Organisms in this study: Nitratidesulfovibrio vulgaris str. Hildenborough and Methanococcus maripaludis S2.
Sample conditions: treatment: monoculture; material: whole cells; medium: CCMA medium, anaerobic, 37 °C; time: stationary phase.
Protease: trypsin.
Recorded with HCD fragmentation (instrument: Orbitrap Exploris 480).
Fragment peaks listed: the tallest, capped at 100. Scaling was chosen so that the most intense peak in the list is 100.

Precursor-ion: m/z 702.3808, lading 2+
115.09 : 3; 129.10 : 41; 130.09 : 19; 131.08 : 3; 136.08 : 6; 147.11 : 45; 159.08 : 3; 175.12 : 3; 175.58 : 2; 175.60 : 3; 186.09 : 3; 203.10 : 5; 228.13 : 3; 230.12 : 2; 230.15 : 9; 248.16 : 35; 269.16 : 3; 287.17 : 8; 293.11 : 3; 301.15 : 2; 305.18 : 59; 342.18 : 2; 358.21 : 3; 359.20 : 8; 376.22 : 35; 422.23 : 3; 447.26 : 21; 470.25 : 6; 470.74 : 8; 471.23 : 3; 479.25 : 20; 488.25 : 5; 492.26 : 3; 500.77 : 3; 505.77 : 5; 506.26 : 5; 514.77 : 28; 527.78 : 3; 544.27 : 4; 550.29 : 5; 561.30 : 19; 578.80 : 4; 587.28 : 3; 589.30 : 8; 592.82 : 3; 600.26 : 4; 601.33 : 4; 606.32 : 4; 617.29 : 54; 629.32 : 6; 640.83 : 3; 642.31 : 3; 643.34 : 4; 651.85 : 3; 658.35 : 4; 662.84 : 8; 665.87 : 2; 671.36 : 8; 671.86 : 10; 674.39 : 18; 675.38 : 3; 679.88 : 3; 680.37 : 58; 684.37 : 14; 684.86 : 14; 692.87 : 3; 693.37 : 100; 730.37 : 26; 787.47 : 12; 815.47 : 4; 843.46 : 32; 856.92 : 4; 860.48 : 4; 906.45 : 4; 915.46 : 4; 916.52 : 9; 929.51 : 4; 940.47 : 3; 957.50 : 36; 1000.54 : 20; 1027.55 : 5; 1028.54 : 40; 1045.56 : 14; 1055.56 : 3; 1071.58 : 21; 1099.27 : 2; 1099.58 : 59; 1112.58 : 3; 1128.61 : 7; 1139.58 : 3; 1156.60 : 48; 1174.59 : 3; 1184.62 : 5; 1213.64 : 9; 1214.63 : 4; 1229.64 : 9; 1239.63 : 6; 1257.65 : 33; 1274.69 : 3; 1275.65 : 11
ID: TTREEILNAAGTK
Confidence in the match: 99%
Competing matches: nothing close
Modified residues: none | Chemical formula: C58H102N18O22 | Calculated mass: 1402.7416 Da | Error: +3.9 ppm | Matched intensity: 80% | Bond coverage: 12 of 12 | Source protein: Coenzyme F420 hydrogenase subunit beta (fruB, Q6LXG6) | Location: 63-75 | Organism: Methanococcus maripaludis | Precursor neutral mass: 1402.747 Da | Peptide ends: one end was not made by the enzyme | Residues whose order the peaks leave open: none
Matched peaks:
147.11: y1
248.16: y2
305.18: y3
376.22: y4
447.26: y5
561.30: y6
674.39: y7
787.47: y8
916.52: y9
1045.56: y10
601.33: y11 2+
651.85: y12 2+
203.10: b2
359.20: b3
488.25: b4
617.29: b5
730.37: b6
843.46: b7
422.23: b7 2+
957.50: b8
479.25: b8 2+
1028.54: b9
514.77: b9 2+
1099.58: b10
550.29: b10 2+
1156.60: b11
578.80: b11 2+
1257.65: b12
629.32: b12 2+
129.10: y1-H2O
130.09: y1-NH3
230.15: y2-H2O
287.17: y3-H2O
358.21: y4-H2O
544.27: y6-NH3
1027.55: y10-H2O
1184.62: y11-NH3
592.82: y11-NH3 2+
342.18: b3-NH3
600.26: b5-NH3
940.47: b8-NH3
470.25: b8-H2O 2+
470.74: b8-NH3 2+
505.77: b9-H2O 2+
506.26: b9-NH3 2+
1139.58: b11-NH3
1239.63: b12-H2O
589.30: a5
815.47: a7
929.51: a8
1000.54: a9
1071.58: a10
693.37: prec-H2O 2+
131.08: GT-CO internal
159.08: GT internal
186.09: NA internal
228.13: LN internal
230.12: AGT internal
301.15: AAGT internal